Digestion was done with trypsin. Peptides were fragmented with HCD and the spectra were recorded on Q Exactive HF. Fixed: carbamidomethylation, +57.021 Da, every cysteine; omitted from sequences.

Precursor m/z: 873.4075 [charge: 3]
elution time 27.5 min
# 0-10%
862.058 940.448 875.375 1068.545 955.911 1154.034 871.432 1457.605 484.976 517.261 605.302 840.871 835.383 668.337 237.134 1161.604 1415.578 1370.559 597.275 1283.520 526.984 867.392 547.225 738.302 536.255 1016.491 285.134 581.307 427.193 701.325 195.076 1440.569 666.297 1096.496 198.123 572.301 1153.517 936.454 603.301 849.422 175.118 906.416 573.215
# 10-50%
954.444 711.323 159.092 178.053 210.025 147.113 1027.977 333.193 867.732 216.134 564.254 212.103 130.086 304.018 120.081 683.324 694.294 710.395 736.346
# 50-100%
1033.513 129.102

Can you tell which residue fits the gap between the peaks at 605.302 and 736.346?
A residue mass of 131.040, that of methionine (M), matches the observed gap of 131.044.

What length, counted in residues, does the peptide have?
Number of residues: 24.

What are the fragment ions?
147.113 -> y1 +K, 333.193 -> y2 +W, 605.302 -> y5 +SNA, 736.346 -> y6 +M, 849.422 -> y7 +L, 936.454 -> y8 +S, 1033.513 -> y9 +P, 517.261 -> y9^2+, 1161.604 -> y10 +K, 581.307 -> y10^2+, 668.337 -> y12^2+ +SS, 954.444 -> y18^2+, 1027.977 -> y19^2+ +F, 1096.496 -> y20^2+ +H, 1153.517 -> y21^2+ +N, 835.383 -> y23^3+ +PT, 212.103 -> b2 +NP, 427.193 -> b4 +TN, 564.254 -> b5 +H, 711.323 -> b6 +F, 1283.520 -> b12, 1370.559 -> b13 +S, 1457.605 -> b14 +S, 129.102 -> y1-H2O, 130.086 -> y1-NH3, 1016.491 -> y9-NH3, 572.301 -> y10-H2O^2+, 195.076 -> b2-NH3, 547.225 -> b5-NH3, 694.294 -> b6-NH3, 1440.569 -> b14-NH3, 536.255 -> a5, 683.324 -> a6, 867.392 -> prec-H2O^3+, 867.732 -> prec-NH3^3+, 198.123 -> int SK-H2O, 216.134 -> int SK, 285.134 -> int HF, 573.215 -> int PSSEGD, 597.275 -> int PTNHF, 120.081 -> imm(F), 159.092 -> imm(W)

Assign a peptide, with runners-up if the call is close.
NPTNHFPSSEGDSSKPSLMSNAWK
Posterior probability: 99%